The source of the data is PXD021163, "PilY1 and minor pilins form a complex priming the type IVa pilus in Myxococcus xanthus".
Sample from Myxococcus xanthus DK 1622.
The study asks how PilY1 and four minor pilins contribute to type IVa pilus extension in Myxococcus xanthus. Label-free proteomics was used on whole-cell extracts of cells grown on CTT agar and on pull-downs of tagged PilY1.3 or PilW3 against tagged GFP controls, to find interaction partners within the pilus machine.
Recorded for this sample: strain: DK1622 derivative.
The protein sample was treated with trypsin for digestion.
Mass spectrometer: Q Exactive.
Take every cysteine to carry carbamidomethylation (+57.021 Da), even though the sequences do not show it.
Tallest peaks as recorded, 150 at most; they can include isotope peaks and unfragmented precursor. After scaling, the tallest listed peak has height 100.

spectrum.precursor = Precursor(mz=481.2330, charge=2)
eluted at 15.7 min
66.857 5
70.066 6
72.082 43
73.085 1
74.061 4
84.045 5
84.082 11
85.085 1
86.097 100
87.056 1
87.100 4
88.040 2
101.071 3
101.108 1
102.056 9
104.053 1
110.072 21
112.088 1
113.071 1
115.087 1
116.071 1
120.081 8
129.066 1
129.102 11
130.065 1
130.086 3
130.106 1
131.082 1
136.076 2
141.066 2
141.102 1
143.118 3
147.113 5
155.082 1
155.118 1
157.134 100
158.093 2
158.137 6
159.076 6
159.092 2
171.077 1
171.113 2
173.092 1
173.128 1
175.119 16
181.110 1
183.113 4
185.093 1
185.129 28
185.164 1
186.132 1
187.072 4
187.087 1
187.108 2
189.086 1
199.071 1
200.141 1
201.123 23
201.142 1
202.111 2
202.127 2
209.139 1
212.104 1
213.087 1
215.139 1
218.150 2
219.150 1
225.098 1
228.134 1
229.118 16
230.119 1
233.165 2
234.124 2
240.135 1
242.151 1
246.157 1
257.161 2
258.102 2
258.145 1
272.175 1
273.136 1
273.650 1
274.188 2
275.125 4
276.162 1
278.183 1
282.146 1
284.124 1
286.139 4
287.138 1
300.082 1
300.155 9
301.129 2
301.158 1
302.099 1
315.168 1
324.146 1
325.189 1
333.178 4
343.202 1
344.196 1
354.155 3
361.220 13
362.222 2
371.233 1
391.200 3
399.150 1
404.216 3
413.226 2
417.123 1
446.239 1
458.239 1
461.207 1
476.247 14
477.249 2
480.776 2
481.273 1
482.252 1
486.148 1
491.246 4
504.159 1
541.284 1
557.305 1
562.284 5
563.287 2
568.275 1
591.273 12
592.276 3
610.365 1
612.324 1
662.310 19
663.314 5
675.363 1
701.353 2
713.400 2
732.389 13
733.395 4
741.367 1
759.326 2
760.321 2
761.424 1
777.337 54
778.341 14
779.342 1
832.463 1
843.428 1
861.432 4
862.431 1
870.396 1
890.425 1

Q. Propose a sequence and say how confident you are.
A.
1. ALDADDSVR - 0.99

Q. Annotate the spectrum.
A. a2+ = 157.13, Imm-L/I = 86.10, y7+ = 777.34, Imm-V = 72.08, b2+ = 185.13, int(LD-CO) = 201.12, y6+ = 662.31, y1+ = 175.12, int(LD) = 229.12, y7+ isotope = 778.34, y4+ = 476.25, y3+ = 361.22, y5+ = 591.27, b3+ = 300.16, int(DA-CO) = 159.08, a2+ isotope = 158.14, y6+ isotope = 663.31, int(DA) = 187.07, Imm-L/I isotope = 87.10, y5+ isotope = 592.28, int(LD-CO) isotope = 202.13, y1-NH3+ = 158.09, y2+ = 274.19, y7-H2O+ = 759.33, y4+ isotope = 477.25, y2-NH3+ = 257.16, y3+ isotope = 362.22, Imm-D = 88.04, int(SV) = 187.11, y8+ = 890.43, Imm-V isotope = 73.09, int(DAD) = 302.10, y7+ 2nd isotope = 779.34, Imm-R-NH3 = 112.09, b2+ isotope = 186.13, b3+ isotope = 301.16, int(DADD) = 417.12, y4-H2O+ = 458.24, int(LD) isotope = 230.12, y5-H2O++ = 287.14, y3-NH3+ = 344.20, b3-H2O+ = 282.15
Probable second peptide in the scan: HHWLEEAQHTR [z=3] - b2+ = 275.13, y3+ = 413.23, b3+ = 461.21, y4+ = 541.28, y5+ = 612.32, y6+ = 741.37